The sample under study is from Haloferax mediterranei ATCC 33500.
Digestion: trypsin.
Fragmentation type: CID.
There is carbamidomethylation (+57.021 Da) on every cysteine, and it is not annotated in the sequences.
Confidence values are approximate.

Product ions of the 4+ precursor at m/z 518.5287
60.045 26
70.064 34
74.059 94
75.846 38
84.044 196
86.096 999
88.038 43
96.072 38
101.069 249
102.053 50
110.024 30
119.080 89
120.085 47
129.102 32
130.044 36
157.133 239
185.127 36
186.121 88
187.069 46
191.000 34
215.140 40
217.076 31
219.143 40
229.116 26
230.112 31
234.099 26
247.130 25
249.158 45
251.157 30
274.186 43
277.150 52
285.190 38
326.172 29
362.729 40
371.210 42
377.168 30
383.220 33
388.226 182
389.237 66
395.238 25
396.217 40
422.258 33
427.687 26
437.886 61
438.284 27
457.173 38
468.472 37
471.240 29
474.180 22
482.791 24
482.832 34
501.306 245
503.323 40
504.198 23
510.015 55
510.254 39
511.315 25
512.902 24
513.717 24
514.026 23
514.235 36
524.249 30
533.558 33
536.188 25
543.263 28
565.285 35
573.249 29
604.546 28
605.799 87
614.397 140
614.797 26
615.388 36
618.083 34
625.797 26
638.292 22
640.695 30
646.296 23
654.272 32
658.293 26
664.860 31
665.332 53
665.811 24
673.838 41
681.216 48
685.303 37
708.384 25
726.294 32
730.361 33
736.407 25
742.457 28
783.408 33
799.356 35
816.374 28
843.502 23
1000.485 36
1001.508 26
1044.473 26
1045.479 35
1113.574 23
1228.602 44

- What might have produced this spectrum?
  AIQTLKDDDIDTQLINVR
Confidence: confident
Other contenders: n/a

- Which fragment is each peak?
  74.059 is imm(T), 84.044 is imm(Q-NH3), 86.096 is imm(L/I), 88.038 is imm(D), 101.069 is imm(Q), 157.133 is a2, 185.127 is b2, 215.140 is int TL, 229.116 is int DI, 230.112 is int QT, 251.157 is y4++, 274.186 is y2, 285.190 is a3, 371.210 is y3-NH3, 388.226 is y3, 396.217 is b4-H2O, 422.258 is y7++, 474.180 is int KDDD, 501.306 is y4, 514.026 is precursor-H2O++++, 605.799 is b11-H2O++, 614.397 is y5, 614.797 is b11++, 665.332 is b12++, 742.457 is y6, 843.502 is y7, 1000.485 is b9, 1113.574 is b10, 1228.602 is b11